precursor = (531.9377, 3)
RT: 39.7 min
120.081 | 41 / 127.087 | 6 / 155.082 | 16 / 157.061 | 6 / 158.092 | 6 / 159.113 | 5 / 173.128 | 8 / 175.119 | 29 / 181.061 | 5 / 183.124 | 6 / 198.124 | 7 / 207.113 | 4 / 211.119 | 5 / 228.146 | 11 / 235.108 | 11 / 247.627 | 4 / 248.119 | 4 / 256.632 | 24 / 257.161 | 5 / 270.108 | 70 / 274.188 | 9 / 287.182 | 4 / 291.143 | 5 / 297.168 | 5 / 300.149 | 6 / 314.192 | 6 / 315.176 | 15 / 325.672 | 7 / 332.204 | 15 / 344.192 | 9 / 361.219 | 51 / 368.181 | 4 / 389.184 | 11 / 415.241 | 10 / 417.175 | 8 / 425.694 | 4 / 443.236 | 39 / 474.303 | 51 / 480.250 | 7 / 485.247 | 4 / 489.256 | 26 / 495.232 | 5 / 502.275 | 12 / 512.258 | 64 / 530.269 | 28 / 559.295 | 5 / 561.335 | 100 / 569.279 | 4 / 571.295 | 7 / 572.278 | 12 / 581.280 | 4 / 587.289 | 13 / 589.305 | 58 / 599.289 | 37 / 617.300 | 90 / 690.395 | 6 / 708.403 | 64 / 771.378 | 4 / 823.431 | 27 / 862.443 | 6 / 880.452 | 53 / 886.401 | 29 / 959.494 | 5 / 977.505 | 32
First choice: RASQSSPGDFSISVR
ID confidence: 0.99
Calculated monoisotopic mass: 1592.7907 Da
Precursor mass error: +0.4 ppm
Matched intensity: 88%
Cleavages seen: 13 of 14
Protein's organism: Homo sapiens
Measured neutral mass: 1592.791 Da
Order taken from the database: R1-A2
Matched peaks: imm. F at 120.081, PG-CO internal at 127.087, PG internal at 155.082, b3(2+) at 158.092, y1 at 175.119, FS-CO internal at 207.113, b2-NH3 at 211.119, b2 at 228.146, FS internal at 235.108, b5-H2O(2+) at 256.632, y2-NH3 at 257.161, PGD internal at 270.108, y2 at 274.188, a3 at 287.182, b3-H2O at 297.168, b6-H2O(2+) at 300.149, b3 at 315.176, y3-NH3 at 344.192, y3 at 361.219, a4 at 415.241, PGDF internal at 417.175, b4 at 443.236, y4 at 474.303, y9-H2O(2+) at 480.250, y9(2+) at 489.256, a5 at 502.275, b5-H2O at 512.258, b5 at 530.269, y5 at 561.335, a6 at 589.305, b6-H2O at 599.289, b6 at 617.300, y6-H2O at 690.395, y6 at 708.403, b8 at 771.378, y7 at 823.431, y8-H2O at 862.443, y8 at 880.452, b9 at 886.401, y9-H2O at 959.494, y9 at 977.505

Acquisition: Source organism: Homo sapiens. Precursor fragmentation: HCD.